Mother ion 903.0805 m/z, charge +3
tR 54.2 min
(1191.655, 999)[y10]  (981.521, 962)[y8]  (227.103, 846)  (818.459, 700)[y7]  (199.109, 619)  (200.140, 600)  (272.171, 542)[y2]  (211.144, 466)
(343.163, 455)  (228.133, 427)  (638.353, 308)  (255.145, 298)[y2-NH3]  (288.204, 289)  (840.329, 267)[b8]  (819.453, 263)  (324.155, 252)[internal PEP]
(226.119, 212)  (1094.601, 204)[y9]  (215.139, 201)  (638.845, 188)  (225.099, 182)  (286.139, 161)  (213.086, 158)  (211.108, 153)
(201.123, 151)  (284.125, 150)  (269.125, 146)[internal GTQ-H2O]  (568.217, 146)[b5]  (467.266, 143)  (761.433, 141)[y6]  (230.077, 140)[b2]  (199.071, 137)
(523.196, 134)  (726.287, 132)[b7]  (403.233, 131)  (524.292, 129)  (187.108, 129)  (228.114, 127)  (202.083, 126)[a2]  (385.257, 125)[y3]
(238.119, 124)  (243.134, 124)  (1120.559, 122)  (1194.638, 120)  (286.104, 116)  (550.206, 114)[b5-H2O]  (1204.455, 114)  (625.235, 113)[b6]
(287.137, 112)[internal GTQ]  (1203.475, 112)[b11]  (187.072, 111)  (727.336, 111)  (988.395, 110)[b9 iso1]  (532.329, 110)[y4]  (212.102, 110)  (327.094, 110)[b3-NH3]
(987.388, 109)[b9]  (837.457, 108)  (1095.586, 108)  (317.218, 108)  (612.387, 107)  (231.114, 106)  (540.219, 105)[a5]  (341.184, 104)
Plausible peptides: {"NDNSHGTNFTDSPEPIYGTQFLPR": "99%"}
Theoretical neutral mass: 2706.2310 Da
Precursor mass error: -4.2 ppm
Intensity explained: 42%
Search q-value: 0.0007
Measured neutral mass: 2706.220 Da

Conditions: The proteins underwent trypsin digestion. Dissociation method: HCD.